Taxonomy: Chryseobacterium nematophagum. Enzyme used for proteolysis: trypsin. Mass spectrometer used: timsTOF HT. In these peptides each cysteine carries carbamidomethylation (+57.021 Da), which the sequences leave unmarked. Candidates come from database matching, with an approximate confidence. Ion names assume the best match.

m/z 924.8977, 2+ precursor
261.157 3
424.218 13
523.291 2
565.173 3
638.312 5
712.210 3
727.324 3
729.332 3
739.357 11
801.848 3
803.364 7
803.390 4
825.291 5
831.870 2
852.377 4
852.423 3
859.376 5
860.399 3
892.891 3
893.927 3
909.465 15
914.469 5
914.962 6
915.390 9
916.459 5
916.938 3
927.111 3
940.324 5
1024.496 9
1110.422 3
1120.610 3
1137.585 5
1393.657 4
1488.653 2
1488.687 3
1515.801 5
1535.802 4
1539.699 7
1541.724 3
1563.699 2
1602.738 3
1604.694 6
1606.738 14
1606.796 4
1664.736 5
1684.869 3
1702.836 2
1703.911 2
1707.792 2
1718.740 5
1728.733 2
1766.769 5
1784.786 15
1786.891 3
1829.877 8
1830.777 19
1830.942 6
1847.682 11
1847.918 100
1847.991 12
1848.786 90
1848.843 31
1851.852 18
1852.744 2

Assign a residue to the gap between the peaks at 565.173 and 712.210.
That is a gap of 147.037, so it matches methionine (M) with oxidation (residue mass 147.035).

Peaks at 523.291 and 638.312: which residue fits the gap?
That is a gap of 115.021, so it matches aspartate (D) (residue mass 115.027).

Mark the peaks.
y2 +NK	261.157
y3 +Y	424.218
y4 +V	523.291
y5 +D	638.312
y6 +T	739.357
y8 +GL	909.465
y9 +D	1024.496
y10 +L	1137.585
y13 +GM(ox)M(ox)	1488.687
y15(2+) +ND	859.376
b5	565.173
b6 +M(ox)	712.210
b7 +L	825.291
b8 +D	940.324
b10 +GL	1110.422
y14-64	1539.699
precursor-64(2+)	892.891
precursor	1848.786

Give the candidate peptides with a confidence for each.
* MNDGM(ox)M(ox)LDGLTDVYNK 0.95

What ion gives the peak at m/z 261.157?
m/z: 261.157 | Ion: y2 | Description: the last 2 residues (NK), charge 1+

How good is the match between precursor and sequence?
The mass error is +3.7 ppm, as the calculated m/z is 924.8943.

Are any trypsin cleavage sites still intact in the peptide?
None were missed.

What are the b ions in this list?
b5, b6, b7, b8 and b10.